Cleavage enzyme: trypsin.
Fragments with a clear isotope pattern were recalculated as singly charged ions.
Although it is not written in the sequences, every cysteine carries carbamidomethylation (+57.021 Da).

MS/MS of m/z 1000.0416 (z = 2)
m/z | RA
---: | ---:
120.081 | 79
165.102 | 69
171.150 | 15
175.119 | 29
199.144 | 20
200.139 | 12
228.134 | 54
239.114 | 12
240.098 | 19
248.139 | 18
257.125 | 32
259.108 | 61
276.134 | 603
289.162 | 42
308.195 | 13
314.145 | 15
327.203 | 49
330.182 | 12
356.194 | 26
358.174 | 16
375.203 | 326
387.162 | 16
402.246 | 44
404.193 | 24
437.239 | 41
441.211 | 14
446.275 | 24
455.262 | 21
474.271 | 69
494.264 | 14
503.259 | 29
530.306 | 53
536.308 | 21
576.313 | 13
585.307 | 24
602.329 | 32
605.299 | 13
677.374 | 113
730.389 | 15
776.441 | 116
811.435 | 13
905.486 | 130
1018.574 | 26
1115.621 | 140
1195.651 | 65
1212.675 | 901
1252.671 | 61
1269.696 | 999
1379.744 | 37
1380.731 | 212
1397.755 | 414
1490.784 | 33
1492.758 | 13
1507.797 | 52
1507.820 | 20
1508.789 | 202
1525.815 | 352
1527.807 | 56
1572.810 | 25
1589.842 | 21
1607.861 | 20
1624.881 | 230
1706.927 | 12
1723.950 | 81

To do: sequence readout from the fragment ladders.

The precursor at m/z 1000.0416 with charge 2+ has a neutral mass of 1998.069 Da.

y ions, from the C-terminus, starting at water plus a proton (19.018):
y1 175.119: +156.101 = R
y2 289.162: +114.043 = N
y3 402.246: +113.084 = L/I
y4 530.306: +128.060 = Q
y5 677.374: +147.068 = F
y6 776.441: +99.067 = V
y7 905.486: +129.045 = E
y8 1018.574: +113.088 = L/I
y9 1115.621: +97.047 = P
y10 1212.675: +97.054 = P
y11 1269.696: +57.021 = G
y12 1397.755: +128.059 = Q
y13 1525.815: +128.060 = Q
y14 1624.881: +99.066 = V
y15 1723.950: +99.069 = V
From the final y ion to the whole peptide (MH+): 275.13 = possibly F + Q, or K + M(+15.99) (order not shown)

b series (read from the N-terminus; start 1.007, a proton):
b2 276.134: +275.127 = possibly F + Q, or K + M(+15.99) (order not shown)
b3 375.203: +99.069 = V
b4 474.271: +99.068 = V
b5 602.329: +128.058 = Q
b6 730.389: +128.060 = Q

From these steps alone: (275.127 Da)VVQQGPPLEVFQLNR. Any L could be I.

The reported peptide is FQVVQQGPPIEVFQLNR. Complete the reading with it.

- FQ: calculated 275.127, observed 275.127
Total: 1998.069 Da calculated, 1998.069 Da from the precursor.

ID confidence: 0.99
Labelled peaks: 120.08: imm F, 171.15: internal VV-CO, 175.12: y1+, 199.14: internal VV, 200.14: internal QV-CO, 228.13: internal QV, 248.14: a2+, 257.13: internal QQ, 259.11: b2-NH3+, 276.13: b2+, 289.16: y2+, 308.20: internal PPI, 314.15: internal QQG, 327.20: internal QVV, 356.19: internal VQQ, 358.17: b3-NH3+, 375.20: b3+, 402.25: y3+, 437.24: internal PPIE, 446.28: a4+, 455.26: internal QVVQ, 474.27: b4+, 503.26: internal FQLN, 530.31: y4+, 536.31: internal PPIEV, 585.31: b5-NH3+, 602.33: b5+, 677.37: y5+, 730.39: b6+, 776.44: y6+, 905.49: y7+, 1018.57: y8+, 1115.62: y9+, 1195.65: y10-NH3+, 1212.68: y10+, 1252.67: y11-NH3+, 1269.70: y11+, 1379.74: y12-H2O+, 1380.73: y12-NH3+, 1397.76: y12+, 1507.80: y13-H2O+, 1508.79: y13-NH3+, 1525.82: y13+, 1607.86: y14-NH3+, 1624.88: y14+, 1706.93: y15-NH3+, 1723.95: y15+